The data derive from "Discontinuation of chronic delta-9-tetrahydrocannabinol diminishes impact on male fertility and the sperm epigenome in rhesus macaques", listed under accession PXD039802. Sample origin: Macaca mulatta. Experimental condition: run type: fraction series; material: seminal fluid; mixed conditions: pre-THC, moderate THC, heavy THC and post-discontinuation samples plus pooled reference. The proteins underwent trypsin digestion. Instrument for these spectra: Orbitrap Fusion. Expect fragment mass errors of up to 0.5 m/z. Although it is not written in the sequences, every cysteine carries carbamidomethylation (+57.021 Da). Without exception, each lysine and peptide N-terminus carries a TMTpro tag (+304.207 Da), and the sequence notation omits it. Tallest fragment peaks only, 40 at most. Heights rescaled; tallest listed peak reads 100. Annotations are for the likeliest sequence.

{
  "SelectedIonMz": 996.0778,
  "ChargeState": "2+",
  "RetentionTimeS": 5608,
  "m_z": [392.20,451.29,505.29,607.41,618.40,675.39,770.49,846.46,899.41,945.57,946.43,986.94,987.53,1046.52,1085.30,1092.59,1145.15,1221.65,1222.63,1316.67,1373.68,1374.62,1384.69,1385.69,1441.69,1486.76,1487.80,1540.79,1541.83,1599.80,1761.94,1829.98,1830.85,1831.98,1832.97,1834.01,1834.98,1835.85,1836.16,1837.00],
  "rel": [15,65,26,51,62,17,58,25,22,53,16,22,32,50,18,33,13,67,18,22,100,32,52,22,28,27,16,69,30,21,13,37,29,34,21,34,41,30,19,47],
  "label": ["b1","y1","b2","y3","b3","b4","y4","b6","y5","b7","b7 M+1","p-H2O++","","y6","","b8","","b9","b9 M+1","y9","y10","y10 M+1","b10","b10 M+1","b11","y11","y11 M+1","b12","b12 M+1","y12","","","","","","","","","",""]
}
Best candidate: SLIGGNVFEYGVK - 99%
Theoretical neutral mass: 1990.1385 Da
Explained intensity: 73%
Cleavages seen: 11 of 12
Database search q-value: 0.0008
Neutral mass: 1990.141 Da
Cleavage: one end was not made by the enzyme
Residues the ladder does not order: G5-N6